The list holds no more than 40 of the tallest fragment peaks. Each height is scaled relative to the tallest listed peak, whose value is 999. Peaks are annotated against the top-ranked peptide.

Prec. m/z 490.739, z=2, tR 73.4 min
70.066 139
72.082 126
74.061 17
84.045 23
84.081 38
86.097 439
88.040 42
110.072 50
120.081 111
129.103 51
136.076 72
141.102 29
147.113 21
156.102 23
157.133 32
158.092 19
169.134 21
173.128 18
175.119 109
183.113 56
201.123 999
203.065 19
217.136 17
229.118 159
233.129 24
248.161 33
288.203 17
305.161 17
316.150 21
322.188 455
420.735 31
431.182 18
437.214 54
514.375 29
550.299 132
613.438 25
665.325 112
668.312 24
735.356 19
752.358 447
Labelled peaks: {"Imm-L/I": 86.10, "a1": 88.04, "Imm-F": 120.08, "y1-NH3": 158.09, "y1": 175.12, "a2": 201.12, "int(SD)": 203.07, "b2": 229.12, "y2-NH3": 305.16, "b3": 316.15, "y2": 322.19, "b4": 431.18, "y3": 437.21, "y4": 550.30, "y5": 665.33, "y6": 752.36}
Potential peptides:
- DLSDLDFR	99%
Mods: none; Elemental formula: C42H65N11O16; Calculated mass: 979.4611 Da; Bonds covered: 6 of 7; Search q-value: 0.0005; Protein's organism: Homo sapiens; Residues whose order the peaks leave open: D1-L2

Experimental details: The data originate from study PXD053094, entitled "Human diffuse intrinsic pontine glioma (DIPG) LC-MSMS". Source species: Homo sapiens. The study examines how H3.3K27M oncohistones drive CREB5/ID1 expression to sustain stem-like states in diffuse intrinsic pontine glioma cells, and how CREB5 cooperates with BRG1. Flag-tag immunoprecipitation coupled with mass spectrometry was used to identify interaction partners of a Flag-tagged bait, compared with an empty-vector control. The proteins had been digested by trypsin. Setup: Q Exactive HF, HCD.